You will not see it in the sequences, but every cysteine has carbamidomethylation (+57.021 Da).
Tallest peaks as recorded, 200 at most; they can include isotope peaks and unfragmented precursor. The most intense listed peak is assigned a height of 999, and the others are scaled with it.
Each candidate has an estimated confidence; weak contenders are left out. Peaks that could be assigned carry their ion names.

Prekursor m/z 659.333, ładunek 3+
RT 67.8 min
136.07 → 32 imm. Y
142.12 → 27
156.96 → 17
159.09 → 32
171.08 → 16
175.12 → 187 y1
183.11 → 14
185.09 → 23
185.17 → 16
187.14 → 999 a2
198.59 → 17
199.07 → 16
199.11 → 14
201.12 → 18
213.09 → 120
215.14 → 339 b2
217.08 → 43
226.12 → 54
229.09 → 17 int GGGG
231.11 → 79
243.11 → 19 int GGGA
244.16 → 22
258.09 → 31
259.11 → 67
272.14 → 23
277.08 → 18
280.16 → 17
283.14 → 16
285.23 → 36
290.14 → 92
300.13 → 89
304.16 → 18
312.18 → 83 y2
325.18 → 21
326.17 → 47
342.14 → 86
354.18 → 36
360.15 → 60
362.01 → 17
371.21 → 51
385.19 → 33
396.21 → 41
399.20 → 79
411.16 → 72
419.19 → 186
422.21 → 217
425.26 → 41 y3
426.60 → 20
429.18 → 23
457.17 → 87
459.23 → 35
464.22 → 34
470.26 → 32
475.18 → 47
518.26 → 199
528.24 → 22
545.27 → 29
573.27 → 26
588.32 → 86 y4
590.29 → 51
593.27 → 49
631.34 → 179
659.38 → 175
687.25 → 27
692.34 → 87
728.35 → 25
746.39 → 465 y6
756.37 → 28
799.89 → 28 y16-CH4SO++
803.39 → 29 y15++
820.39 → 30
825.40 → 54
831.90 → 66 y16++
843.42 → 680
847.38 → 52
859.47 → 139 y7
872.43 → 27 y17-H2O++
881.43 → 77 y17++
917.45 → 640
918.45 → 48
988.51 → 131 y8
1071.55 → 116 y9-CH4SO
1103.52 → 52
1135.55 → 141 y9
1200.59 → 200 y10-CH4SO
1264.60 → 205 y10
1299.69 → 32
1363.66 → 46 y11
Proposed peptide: TIVGGGGAVEM(ox)EISAYLHR 0.99
Mods: oxidation on M11
Backbone bonds with an ion: 13 of 18
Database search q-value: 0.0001
Protein: T-complex protein 1 subunit eta (SMACR_06061, A0A8S8ZLD2)
Protein positions: 406-424
Taxon: Sordaria macrospora

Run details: Source organism: Sordaria macrospora. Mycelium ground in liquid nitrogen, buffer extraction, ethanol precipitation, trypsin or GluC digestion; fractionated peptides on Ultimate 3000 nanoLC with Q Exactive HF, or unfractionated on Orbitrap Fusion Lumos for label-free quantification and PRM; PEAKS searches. The sample: strain: R19027 (wild type); genotype: wild type; genome: PRJNA391581; material: mycelium; time: 7 days; medium: BMM liquid medium; method: trypsin digestion, pH 8. Protein cleavage by trypsin.